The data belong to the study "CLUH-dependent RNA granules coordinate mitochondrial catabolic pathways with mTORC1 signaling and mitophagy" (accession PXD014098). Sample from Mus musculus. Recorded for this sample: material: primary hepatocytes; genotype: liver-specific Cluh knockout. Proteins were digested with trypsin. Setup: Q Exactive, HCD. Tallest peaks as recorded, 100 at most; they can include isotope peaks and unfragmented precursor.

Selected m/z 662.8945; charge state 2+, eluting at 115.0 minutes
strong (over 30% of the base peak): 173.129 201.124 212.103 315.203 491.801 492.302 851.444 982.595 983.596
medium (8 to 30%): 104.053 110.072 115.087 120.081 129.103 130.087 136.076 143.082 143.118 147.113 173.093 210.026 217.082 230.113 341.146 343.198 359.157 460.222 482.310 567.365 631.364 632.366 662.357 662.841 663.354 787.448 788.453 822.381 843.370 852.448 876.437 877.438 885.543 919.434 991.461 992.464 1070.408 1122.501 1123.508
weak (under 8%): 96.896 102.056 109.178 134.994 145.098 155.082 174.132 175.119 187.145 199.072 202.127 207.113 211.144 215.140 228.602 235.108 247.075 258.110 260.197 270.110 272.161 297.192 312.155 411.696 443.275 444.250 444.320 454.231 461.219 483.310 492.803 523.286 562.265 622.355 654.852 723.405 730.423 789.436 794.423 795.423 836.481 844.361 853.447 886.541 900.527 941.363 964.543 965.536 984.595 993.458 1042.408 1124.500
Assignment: ATGLPPSQIVTIK - 99%
PTMs: none | Formula: C60H105N15O18 | Calculated monoisotopic mass: 1323.7762 Da | Matched intensity: 38% | Bond coverage: 7 of 12 | Measured neutral mass: 1323.774 Da | Order not fixed by the main ion series: A1-T2, P6-V10
Interpreted peaks:
147.11 → y1
260.20 → y2
885.54 → y8
443.28 → y8++
982.60 → y9
491.80 → y9++
173.09 → b2
230.11 → b3
343.20 → b4
964.54 → b10
129.10 → y1-H2O
130.09 → y1-NH3
155.08 → b2-H2O
212.10 → b3-H2O
145.10 → a2
315.20 → a4
272.16 → int. TGL
523.29 → int. PPSQI
622.36 → int. PPSQIV
492.30 → y9++ M+1
492.80 → y9++ M+2
886.54 → y8 M+1
983.60 → y9 M+1
984.60 → y9 M+2
Probable co-eluting peptide: AADTIGYPVM[Oxidation]IR/2 at m/z 661.84, with b2 143.08, y1 175.12, b3 258.11, b4 359.16, y5 631.36, y6 794.42, y7 851.44